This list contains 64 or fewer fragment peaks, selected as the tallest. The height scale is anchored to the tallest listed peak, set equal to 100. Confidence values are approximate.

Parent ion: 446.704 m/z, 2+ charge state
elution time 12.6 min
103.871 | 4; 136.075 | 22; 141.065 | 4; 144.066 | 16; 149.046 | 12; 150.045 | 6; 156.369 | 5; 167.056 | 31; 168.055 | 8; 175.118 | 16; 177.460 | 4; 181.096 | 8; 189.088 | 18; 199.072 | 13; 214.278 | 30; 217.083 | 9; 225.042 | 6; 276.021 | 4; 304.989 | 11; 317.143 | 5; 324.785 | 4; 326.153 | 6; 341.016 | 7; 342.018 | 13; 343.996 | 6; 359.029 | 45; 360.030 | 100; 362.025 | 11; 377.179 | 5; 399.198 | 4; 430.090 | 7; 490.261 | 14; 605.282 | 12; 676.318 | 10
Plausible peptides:
#1 DTADISDR (prob. 0.99)
Elemental formula: C34H57N11O17; Share of listed intensity explained: 21%; Bond coverage: 5 of 7; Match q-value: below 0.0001; Species: Mycobacterium tuberculosis
Ions assigned: 175.12 = y(1), 189.09 = a(2), 199.07 = b(2)-H2O, 217.08 = b(2), 377.18 = y(3), 490.26 = y(4), 605.28 = y(5), 676.32 = y(6)

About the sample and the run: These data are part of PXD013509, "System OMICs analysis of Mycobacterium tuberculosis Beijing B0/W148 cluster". This sample is of Mycobacterium tuberculosis origin. Experimental condition: material: cells; medium: Middlebrook 7H9 with OADC; extract: whole-cell lysate, in-gel trypsin digest. For digestion, trypsin was used. Data were collected on Q Exactive.